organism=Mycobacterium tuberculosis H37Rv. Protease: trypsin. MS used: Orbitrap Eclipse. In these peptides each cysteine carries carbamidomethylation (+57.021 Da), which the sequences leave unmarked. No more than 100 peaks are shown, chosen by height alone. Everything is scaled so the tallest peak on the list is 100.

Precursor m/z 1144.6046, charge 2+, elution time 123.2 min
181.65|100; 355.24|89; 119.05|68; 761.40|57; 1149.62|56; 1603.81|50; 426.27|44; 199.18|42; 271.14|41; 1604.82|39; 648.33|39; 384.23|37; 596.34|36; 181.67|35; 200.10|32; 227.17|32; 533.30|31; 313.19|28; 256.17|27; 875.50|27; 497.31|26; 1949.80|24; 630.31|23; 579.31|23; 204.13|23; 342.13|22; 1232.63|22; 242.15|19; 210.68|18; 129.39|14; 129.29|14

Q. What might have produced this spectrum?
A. LIQAASTPDEIFQLIDSELGK
Estimated probability: 0.99
Also possible: none

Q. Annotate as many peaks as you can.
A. a2 (199.18), internal QA (200.10), y2 (204.13), b2 (227.17), internal IQ (242.15), internal QAA (271.14), internal IQA (313.19), internal PDE (342.13), b3 (355.24), internal IQAA (384.23), b4 (426.27), b5 (497.31), y5 (533.30), y6-H2O (630.31), y6 (648.33), y7 (761.40), y10 (1149.62), y14 (1603.81), y14 M+1 (1604.82)